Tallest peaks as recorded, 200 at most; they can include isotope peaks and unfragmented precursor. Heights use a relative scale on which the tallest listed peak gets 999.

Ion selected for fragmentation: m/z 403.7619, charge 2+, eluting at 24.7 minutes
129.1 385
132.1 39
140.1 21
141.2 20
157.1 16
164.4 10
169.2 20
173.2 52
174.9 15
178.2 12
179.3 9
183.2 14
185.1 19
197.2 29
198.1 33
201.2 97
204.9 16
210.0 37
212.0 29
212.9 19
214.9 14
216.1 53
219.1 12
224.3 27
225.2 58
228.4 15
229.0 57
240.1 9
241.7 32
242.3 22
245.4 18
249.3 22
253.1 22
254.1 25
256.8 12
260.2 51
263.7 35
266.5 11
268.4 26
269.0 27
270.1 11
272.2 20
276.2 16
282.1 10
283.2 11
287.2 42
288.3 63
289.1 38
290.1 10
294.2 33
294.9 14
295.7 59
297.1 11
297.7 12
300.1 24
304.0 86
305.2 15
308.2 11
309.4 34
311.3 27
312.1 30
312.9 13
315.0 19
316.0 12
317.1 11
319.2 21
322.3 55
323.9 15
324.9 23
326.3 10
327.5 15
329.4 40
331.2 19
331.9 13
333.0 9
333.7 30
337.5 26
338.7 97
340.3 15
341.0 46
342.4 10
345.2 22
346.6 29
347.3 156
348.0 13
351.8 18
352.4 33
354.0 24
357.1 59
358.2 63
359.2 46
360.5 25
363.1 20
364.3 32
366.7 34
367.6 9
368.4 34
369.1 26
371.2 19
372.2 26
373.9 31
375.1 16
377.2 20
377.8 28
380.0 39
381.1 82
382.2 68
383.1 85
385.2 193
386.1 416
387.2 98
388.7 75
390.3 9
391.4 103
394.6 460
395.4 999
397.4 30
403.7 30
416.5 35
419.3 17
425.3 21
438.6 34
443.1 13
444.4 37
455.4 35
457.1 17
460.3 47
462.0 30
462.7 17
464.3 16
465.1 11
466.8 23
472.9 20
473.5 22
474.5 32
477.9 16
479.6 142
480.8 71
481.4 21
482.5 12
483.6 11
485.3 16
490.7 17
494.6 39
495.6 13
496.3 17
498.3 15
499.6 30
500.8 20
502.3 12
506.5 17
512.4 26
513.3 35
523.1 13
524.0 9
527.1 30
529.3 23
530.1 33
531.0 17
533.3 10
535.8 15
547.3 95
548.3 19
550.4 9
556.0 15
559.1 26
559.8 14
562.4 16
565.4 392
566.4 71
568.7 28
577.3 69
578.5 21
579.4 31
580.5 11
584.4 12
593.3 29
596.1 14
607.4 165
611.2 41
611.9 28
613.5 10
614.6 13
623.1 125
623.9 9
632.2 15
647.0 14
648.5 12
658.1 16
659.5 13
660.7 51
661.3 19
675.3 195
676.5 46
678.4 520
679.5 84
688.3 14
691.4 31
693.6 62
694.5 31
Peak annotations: y(1) (132.1) | y(2) (260.2) | y(3) (347.3) | precursor-18^2+ (394.6) | b(4) (460.3) | b(5)-18 (529.3) | b(5) (547.3) | b(5) isotope (548.3) | y(5) (565.4) | y(5) isotope (566.4) | b(6) (675.3) | y(6) (678.4) | y(6) isotope (679.5)
Proposed sequence: KLFASKL (prob. 98%)
Mods: none
Formula: C39H67N9O9
Error: +3.8 ppm
Backbone bonds with an ion: 5 of 6
From protein: Inosine-5'-monophosphate dehydrogenase (P50098)
Taxon: Trypanosoma brucei
Order not fixed by the main ion series: F3-A4

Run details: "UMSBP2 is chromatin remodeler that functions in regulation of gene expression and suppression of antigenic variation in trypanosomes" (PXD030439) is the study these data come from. Sample organism: Trypanosoma brucei. Conditions of this sample: material: cell lysate; treatment: affinity pull-down with TbUMSBP2 bait; extract: high-salt eluate, SDS-PAGE gel band, tryptic digest. Digestion was done with trypsin. Measured on LTQ Orbitrap (CID). Fragments were measured at unit resolution, so match them within 0.5 m/z.